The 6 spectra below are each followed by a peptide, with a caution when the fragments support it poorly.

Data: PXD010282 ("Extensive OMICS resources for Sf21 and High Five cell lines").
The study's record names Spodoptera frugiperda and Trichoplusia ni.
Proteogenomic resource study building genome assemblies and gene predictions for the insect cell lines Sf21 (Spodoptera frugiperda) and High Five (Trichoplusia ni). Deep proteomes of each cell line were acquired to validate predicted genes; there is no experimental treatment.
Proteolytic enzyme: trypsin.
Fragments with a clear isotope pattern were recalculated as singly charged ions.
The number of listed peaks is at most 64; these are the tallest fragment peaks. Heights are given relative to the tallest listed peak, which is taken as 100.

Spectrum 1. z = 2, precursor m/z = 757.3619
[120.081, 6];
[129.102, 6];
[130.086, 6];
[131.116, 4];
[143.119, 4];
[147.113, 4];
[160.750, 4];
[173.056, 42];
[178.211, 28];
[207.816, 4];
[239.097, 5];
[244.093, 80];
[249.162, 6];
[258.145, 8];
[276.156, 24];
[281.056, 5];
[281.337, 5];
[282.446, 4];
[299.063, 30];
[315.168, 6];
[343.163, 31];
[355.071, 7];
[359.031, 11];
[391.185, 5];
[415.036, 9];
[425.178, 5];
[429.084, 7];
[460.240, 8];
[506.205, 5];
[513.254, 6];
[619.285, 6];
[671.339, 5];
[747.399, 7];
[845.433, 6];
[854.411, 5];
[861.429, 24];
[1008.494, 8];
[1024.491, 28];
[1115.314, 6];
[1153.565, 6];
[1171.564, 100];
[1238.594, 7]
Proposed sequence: [Carbamyl]-EAVFYNKLDDEK, 0.90
Peak assignments:
imm(F)	120.081
y(1)-H2O	129.102
y(1)-NH3	130.086
y(1)	147.113
b(1)	173.056
b(2)	244.093
y(2)-H2O	258.145
y(2)	276.156
a(3)	315.168
b(3)	343.163
y(3)	391.185
y(4)	506.205
y(5)	619.285
y(11)++	671.339
y(6)	747.399
y(7)	861.429
y(8)	1024.491
y(9)-H2O	1153.565
y(9)	1171.564
b(10)	1238.594

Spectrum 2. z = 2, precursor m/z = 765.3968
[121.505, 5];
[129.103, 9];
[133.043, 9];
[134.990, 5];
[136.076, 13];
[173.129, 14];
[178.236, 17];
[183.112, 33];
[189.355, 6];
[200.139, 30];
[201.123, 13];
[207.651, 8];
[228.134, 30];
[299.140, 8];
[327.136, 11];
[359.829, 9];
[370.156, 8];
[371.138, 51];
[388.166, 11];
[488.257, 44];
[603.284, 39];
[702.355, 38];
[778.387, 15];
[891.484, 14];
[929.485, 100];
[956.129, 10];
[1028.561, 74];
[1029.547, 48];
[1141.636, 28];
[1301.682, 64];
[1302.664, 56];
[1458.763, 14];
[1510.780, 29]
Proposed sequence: QVC[Carbamidomethyl]IVNLVDQQGR at M+1, 0.99
Peak assignments:
imm(C(cam))	133.043
a(2)	200.139
b(2)	228.134
b(3)-H2O	370.156
b(3)-NH3	371.138
b(3)	388.166
y(4)	488.257
y(5)	603.284
y(6)	702.355
y(8)	929.485
y(9)	1028.561
y(10)	1141.636
y(11)	1301.682

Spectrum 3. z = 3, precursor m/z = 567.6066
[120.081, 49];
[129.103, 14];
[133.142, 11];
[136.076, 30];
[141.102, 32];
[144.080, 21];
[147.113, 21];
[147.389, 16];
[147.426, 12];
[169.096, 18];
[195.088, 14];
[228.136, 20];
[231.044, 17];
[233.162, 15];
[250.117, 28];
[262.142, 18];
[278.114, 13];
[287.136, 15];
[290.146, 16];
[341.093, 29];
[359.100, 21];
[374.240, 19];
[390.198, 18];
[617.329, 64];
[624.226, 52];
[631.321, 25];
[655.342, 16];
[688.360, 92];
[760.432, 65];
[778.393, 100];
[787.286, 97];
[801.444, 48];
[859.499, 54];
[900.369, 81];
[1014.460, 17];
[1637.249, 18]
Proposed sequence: C[Pyro-carbamidomethyl]SQAGHYLLANIQDK, 0.75
Peak assignments:
y(1)-H2O	129.103
imm(Y)	136.076
y(1)	147.113
internal-GH	195.088
internal-NI	228.136
b(2)	231.044
y(2)	262.142
internal-SQA	287.136
b(3)-H2O	341.093
b(3)	359.100
y(3)	390.198
y(5)	617.329
b(6)	624.226
y(6)	688.360
b(7)	787.286
y(7)	801.444
b(8)	900.369

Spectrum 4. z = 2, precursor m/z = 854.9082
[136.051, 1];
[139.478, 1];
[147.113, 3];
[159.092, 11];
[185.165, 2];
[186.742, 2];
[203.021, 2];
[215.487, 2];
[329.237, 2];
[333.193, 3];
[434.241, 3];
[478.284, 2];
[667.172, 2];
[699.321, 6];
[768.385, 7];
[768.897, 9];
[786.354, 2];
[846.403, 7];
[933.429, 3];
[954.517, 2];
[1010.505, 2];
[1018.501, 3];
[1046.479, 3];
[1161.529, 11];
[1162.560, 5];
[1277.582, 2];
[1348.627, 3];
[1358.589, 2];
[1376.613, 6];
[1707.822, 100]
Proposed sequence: RQNANN[Deamidated]SFIDNTWK, 0.55; else RQN[Deamidated]ANNSFIDNTWK, 0.25; else RQNAN[Deamidated]NSFIDNTWK, 0.15
Peak assignments, taking the likeliest candidate:
y(1)	147.113
imm(W)	159.092
y(2)	333.193
y(3)	434.241
b(6)	699.321
b(7)	786.354
parent-NH3++	846.403
b(8)	933.429
y(8)	1010.505
b(10)	1161.529
a(12)	1348.627
b(12)-H2O	1358.589
b(12)	1376.613

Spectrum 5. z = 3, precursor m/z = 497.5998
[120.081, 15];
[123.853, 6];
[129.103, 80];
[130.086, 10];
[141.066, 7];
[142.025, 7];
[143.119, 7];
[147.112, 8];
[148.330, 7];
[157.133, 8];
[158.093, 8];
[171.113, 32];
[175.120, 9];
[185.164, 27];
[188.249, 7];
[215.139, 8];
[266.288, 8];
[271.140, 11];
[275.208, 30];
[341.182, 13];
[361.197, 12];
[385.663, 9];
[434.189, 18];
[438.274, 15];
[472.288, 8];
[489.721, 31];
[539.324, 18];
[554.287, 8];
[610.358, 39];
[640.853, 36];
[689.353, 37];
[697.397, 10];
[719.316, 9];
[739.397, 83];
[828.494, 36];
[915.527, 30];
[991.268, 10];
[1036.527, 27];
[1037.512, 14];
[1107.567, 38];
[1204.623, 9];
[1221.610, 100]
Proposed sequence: LGVNAD[Dehydrated]SIEATYKK, 0.50; else LGVNADS[Dehydrated]IEATYKK, 0.35
Peak assignments, taking the likeliest candidate:
y(1)-H2O	129.103
y(1)-NH3	130.086
a(2)	143.119
y(1)	147.112
b(2)	171.113
internal-GVN	271.140
y(2)	275.208
y(6)-H2O++	361.197
y(3)	438.274
y(4)	539.324
y(10)++	554.287
y(5)	610.358
y(13)++	689.353
y(6)	739.397
y(9)	1036.527
y(10)	1107.567
y(11)	1221.610

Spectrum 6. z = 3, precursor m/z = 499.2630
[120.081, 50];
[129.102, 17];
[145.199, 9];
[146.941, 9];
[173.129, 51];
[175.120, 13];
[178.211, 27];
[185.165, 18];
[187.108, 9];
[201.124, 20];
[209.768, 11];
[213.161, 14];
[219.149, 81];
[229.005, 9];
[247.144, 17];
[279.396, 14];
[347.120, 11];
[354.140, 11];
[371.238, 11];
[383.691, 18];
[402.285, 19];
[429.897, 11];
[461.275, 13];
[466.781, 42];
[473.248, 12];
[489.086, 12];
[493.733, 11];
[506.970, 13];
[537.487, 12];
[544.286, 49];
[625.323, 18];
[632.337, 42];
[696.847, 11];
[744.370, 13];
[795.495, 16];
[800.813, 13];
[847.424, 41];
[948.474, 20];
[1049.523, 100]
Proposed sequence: VFTVTTSQN[Deamidated]DVRK, 0.95
Peak assignments:
imm(F)	120.081
y(1)-H2O	129.102
internal-TV-CO	173.129
internal-TV	201.124
a(2)	219.149
b(2)	247.144
y(3)	402.285
y(11)++	625.323
y(5)	632.337
y(7)	847.424
y(8)	948.474
y(9)	1049.523